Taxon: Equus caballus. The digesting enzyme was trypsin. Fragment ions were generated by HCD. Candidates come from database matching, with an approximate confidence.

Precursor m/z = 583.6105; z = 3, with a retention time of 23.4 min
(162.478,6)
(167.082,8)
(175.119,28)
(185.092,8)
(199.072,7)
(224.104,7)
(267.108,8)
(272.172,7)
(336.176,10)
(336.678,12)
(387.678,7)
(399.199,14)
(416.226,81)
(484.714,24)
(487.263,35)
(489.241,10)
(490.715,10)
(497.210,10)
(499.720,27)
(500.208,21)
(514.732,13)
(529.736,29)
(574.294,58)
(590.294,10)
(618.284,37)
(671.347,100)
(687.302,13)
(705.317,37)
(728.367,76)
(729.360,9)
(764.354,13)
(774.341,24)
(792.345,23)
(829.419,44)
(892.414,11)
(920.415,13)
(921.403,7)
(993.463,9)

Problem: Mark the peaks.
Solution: 175.119: y1, 416.226: y4, 487.263: y5, 574.294: y6, 671.347: y7, 336.176: y7++, 728.367: y8, 829.419: y9, 489.241: b5, 618.284: b6, 705.317: b7, 792.345: b8, 920.415: b9, 399.199: y4-NH3, 687.302: b7-H2O, 774.341: b8-H2O, 590.294: a6, 764.354: a8, 892.414: a9, 167.082: PS-H2O internal, 185.092: PS internal

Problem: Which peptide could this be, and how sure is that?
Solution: SRTGSESSQTGPSAPSGR
ID confidence: 99%
Other contenders: none found

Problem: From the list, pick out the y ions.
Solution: y1, y4, y5, y6, y7, y8 and y9.